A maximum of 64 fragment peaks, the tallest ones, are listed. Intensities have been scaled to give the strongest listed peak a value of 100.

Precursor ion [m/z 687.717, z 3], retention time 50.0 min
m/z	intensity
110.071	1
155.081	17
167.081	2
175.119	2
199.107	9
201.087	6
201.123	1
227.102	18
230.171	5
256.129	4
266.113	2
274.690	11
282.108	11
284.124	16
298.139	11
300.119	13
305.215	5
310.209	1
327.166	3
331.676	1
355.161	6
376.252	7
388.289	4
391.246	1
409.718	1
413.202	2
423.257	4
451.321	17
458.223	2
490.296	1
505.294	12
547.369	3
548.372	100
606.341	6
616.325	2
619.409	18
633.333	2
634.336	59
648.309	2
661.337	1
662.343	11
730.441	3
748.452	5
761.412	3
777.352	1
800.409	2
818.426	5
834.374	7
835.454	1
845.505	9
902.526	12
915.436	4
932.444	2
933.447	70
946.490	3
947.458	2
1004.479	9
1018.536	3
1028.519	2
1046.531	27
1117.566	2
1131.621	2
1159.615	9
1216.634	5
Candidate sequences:
1. [TMTpro]-AEEPSDLIGPEAPK[TMTpro]: almost certain
Modified residues: a TMTpro tag on the N-terminus and a TMTpro tag on K14
Molecular formula: C79[13C]14H151N17[15N]4O30
Theoretical neutral mass: 2060.1287 Da
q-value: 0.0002
Source protein: NF-kappa-B-activating protein (NKAP, Q8N5F7)
Observed mass: 2060.129 Da
Fragment assignments: {"y2": 548.372, "b6": 933.447, "b3": 634.336, "b7": 1046.531, "int EP": 227.102, "y3": 619.409, "int GP": 155.081, "y1": 451.321, "int GPE": 284.124, "int PSD": 300.119, "y6": 902.526, "b2": 505.294, "y2++": 274.690, "int PSD-H2O": 282.108, "int PEA": 298.139, "y5": 845.505, "int EP-CO": 199.107, "b8": 1159.615, "b1": 376.252, "int EA": 201.087, "int GPEA": 355.161, "a3": 606.341, "intact tag": 305.215, "b5": 818.426, "b9": 1216.634, "y4": 748.452, "y5++": 423.257, "b6-H2O": 915.436, "y4-H2O": 730.441, "a7": 1018.536, "int GPE-H2O": 266.113, "b3-H2O": 616.325, "int PSDL": 413.202, "b5-H2O": 800.409, "b7-H2O": 1028.519, "a8": 1131.621, "y3++": 310.209}

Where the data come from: This sample is of Homo sapiens origin. Conditions of this sample: material: cells. The protein sample was treated with trypsin for digestion. Peptide fragmentation: HCD.